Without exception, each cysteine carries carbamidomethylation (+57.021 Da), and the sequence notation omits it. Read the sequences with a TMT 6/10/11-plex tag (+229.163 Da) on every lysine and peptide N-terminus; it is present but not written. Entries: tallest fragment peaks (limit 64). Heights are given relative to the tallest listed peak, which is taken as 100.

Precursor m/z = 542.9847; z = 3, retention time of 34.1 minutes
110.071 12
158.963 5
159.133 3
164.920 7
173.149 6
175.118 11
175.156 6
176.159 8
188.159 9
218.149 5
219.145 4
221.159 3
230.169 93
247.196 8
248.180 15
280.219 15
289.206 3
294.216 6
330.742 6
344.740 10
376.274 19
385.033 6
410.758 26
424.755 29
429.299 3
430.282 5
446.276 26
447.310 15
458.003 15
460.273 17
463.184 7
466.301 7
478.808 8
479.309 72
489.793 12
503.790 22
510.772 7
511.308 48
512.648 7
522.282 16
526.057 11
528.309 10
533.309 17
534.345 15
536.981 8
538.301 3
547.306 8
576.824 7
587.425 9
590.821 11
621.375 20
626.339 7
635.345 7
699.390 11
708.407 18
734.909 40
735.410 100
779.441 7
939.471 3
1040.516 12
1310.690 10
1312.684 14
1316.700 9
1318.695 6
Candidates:
1) KTCASSSAK: very high, 99%
Modified residues: only the fixed ones; Precursor mass error: -3.5 ppm; Bond coverage: 8 of 8; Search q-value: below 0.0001; From protein: Arf-GAP with SH3 domain, ANK repeat and PH domain-containing protein 1 (Asap1, Q9QWY8); Species: Mus musculus; Neutral mass: 1625.932 Da
Annotated peaks:
| m/z | ion |
|---|---|
| 376.274 | y1+ |
| 447.310 | y2+ |
| 534.345 | y3+ |
| 621.375 | y4+ |
| 708.407 | y5+ |
| 779.441 | y6+ |
| 939.471 | y7+ |
| 1040.516 | y8+ |
| 587.425 | b1+ |
| 294.216 | b1++ |
| 344.740 | b2++ |
| 424.755 | b3++ |
| 460.273 | b4++ |
| 503.790 | b5++ |
| 547.306 | b6++ |
| 590.821 | b7++ |
| 626.339 | b8++ |
| 429.299 | y2-H2O+ |
| 430.282 | y2-NH3+ |
| 538.301 | b6-H2O++ |
| 536.981 | parent-H2O+++ |
| 230.169 | intact tag |

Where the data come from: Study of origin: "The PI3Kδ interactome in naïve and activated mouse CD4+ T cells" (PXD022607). Taxonomy: Mus musculus. Sample conditions: material: CD4+ T cell blasts; extract: streptavidin affinity purification; mixed: p110δ-AviTag vs control pull-down, unstimulated vs TCR-stimulated. The proteins had been digested by trypsin. Recorded with HCD fragmentation (instrument: Q Exactive Plus).